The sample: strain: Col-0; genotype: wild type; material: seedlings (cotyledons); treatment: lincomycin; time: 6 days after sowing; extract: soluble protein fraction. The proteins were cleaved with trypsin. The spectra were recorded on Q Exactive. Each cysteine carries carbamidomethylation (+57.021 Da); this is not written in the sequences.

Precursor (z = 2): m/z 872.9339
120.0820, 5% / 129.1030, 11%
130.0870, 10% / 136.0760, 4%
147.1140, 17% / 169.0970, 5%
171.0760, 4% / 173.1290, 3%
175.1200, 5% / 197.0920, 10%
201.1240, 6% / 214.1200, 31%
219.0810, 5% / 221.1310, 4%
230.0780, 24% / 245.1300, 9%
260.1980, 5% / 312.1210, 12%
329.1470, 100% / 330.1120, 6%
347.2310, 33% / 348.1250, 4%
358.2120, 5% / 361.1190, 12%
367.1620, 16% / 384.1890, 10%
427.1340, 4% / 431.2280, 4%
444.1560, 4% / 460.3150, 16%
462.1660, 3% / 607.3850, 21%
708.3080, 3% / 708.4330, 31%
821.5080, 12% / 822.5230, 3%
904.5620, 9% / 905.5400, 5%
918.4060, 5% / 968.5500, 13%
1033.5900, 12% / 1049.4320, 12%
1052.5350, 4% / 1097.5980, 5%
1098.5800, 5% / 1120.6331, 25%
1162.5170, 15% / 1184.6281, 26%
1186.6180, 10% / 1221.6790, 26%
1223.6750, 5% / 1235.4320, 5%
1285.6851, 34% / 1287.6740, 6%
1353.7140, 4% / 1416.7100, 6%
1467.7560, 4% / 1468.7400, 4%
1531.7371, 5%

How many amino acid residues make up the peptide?
Length: 15 residues.

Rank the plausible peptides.
VNDMTSEM(ox)ITFLSIK [secure]

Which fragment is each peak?
imm F at 120.0820; y1-H2O at 129.1030; y1-NH3 at 130.0870; y1 at 147.1140; internal LS-CO at 173.1290; b2-NH3 at 197.0920; internal LS at 201.1240; b2 at 214.1200; internal ND at 230.0780; y2 at 260.1980; b3-NH3 at 312.1210; b3 at 329.1470; internal DMT-H2O at 330.1120; y3 at 347.2310; internal DMT at 348.1250; internal NDM at 361.1190; y4 at 460.3150; internal NDMT at 462.1660; y5 at 607.3850; y6 at 708.4330; y7 at 821.5080; y8 at 968.5500; y9 at 1097.5980; y10-CH4SO at 1120.6331; y10 at 1184.6281; y11-CH4SO at 1221.6790; y11 at 1285.6851; y12 at 1416.7100; y13-CH4SO at 1467.7560; y13 at 1531.7371